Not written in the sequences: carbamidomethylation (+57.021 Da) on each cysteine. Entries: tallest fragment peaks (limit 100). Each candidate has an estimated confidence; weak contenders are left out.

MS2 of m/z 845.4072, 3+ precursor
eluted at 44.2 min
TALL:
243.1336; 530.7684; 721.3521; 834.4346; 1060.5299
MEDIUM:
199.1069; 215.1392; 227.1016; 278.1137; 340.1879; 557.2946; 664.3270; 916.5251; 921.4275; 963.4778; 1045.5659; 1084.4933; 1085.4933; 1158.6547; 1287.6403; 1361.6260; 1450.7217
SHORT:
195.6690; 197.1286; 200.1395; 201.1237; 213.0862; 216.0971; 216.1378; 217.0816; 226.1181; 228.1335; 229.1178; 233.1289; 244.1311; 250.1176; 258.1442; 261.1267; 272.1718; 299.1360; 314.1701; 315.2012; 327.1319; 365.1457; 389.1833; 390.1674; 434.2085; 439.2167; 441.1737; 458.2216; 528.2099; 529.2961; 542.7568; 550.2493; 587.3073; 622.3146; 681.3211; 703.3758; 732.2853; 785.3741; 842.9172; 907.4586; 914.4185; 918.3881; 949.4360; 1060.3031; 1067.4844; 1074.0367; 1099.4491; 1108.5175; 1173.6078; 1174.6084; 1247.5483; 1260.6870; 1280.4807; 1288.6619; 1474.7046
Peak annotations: int. PE-CO 199.1069, int. NL-CO 200.1395, a(2) 215.1392, int. ASG 216.0971, int. PQ 226.1181, int. PE 227.1016, int. NL 228.1335, b(2) 243.1336, int. SGV 244.1311, int. YN-CO 250.1176, y(2)-H2O 258.1442, int. YN 278.1137, int. YY-CO 299.1360, b(3) 314.1701, int. YY 327.1319, int. LPE 340.1879, int. SYN 365.1457, int. PQY 389.1833, y(3) 439.2167, int. YNY 441.1737, b(5) 458.2216, int. SYNY 528.2099, a(6) 529.2961, y(9)++ 530.7684, y(4)-NH3 550.2493, b(6) 557.2946, y(10)++ 587.3073, int. PELGPQ 622.3146, y(5) 664.3270, y(6) 721.3521, y(7) 834.4346, b(9) 921.4275, y(8) 963.4778, y(9) 1060.5299, b(10)-NH3 1067.4844, b(10) 1084.4933, b(10) M+1 1085.4933, y(10) 1173.6078, y(10) M+1 1174.6084, b(11) 1247.5483, y(11) 1287.6403, y(12) 1450.7217, b(13) 1474.7046
Putative IDs:
* LEASGVSYNYYNLPELGPQYEK [0.99]
Modified residues: none; Mass error: -0.6 ppm; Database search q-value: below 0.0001; Protein's organism: Nezara viridula; Neutral mass: 2533.200 Da; Order not fixed by the main ion series: L1-E2, S4-G5, S7-N9, P18-Q19, Y20-K22

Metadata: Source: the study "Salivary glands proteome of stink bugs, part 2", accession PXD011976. The sample comes from Nezara viridula. The sample: material: salivary glands; sex and stage: mature female; extract: soluble protein extract, trypsin digest. Protein digestion was performed with trypsin. Data acquired on Q Exactive Plus.